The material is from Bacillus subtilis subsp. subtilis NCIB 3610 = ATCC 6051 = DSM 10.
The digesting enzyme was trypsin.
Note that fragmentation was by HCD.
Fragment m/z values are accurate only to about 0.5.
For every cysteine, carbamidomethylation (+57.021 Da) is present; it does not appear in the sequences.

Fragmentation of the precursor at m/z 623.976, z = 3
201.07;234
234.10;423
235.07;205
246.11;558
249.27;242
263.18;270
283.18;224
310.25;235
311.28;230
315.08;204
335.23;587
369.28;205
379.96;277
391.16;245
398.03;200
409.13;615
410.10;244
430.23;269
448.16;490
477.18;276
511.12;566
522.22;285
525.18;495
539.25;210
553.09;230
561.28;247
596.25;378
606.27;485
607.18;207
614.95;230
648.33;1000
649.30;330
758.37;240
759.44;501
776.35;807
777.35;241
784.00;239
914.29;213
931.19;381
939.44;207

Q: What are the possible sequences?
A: MNYLFDFYQSLLTSK
Conf.: 0.99

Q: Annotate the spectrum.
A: [(648.33, "y6"), (776.35, "y7"), (409.13, "b3"), (335.23, "y3"), (246.11, "b2"), (759.44, "b12-H2O++"), (448.16, "y4"), (234.10, "y2"), (649.30, "y6 isotope"), (522.22, "b4"), (430.23, "y4-H2O"), (561.28, "y5"), (391.16, "b3-H2O"), (777.35, "y7 isotope"), (758.37, "y7-H2O"), (914.29, "b7-NH3"), (939.44, "y8")]

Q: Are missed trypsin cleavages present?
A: It has none.